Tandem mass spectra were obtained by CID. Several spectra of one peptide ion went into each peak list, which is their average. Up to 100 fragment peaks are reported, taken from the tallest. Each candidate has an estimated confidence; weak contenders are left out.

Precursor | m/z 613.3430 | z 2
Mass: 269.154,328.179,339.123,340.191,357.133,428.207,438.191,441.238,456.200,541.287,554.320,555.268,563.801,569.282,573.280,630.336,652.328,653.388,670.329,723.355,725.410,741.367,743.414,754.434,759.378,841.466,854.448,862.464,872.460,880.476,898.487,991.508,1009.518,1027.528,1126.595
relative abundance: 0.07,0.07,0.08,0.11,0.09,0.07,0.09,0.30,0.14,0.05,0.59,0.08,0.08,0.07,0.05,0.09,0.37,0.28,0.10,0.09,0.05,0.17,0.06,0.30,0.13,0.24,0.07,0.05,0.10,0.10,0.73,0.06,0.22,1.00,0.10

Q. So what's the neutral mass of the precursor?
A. Take the m/z, subtract 1.00728, multiply what remains by 2, and you get 1224.671 Da.

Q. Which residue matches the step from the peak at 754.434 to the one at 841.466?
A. The peaks are 87.032 apart, matching serine (S) with residue mass 87.032.

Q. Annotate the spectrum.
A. 1027.528 is y10; 898.487 is y9; 554.320 is y5; 441.238 is y4; 754.434 is y7; 653.388 is y6; 841.466 is y8; 1009.518 is y10-H2O; 340.191 is y3; 880.476 is y9-H2O; 1126.595 is y11; 563.801 is y11^2+; 555.268 is b6-H2O; 328.179 is b3; 269.154 is y2; 573.280 is b6

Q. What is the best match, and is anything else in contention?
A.
  VVEGSTVLTALH - 0.99

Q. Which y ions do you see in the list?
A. y2, y3, y4, y5, y6, y7, y8, y9, y10 and y11.

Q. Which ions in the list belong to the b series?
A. b3 and b6.